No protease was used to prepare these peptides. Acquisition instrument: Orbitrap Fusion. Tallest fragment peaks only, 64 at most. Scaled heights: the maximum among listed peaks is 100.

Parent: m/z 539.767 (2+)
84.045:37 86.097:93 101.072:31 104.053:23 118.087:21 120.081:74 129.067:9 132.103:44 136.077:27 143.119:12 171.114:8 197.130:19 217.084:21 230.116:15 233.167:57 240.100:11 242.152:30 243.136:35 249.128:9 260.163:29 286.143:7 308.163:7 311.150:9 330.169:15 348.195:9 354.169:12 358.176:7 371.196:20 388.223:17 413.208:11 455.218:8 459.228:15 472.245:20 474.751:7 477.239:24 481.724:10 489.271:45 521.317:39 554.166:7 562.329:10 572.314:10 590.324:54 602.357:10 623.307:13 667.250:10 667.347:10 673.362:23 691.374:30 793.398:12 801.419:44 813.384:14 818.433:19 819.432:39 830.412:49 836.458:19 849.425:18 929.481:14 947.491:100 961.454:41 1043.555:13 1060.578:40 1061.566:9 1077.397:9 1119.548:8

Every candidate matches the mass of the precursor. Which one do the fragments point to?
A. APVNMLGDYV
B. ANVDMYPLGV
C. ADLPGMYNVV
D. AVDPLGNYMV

Which one? D, AVDPLGNYMV. The matched b and y ions number 2 for A, 2 for B, 2 for C and 8 for D.

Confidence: very high
Fragment assignments:
ion	m/z
L/I immonium	86.10
M immonium	104.05
y1	118.09
Y immonium	136.08
a2	143.12
b2	171.11
y2	249.13
b3	286.14
b7	667.35
y7	793.40
b8-17	813.38
b8	830.41
b9	961.45
Likely co-fragmented peptide: FLSELTQQL [z=2] - y1 132.10, y2 260.16, b3 348.20, y3 388.22, b4 477.24, y4 489.27, b5 590.32, y5 602.36, b6 691.37, y7 818.43, b7 819.43, b8 947.49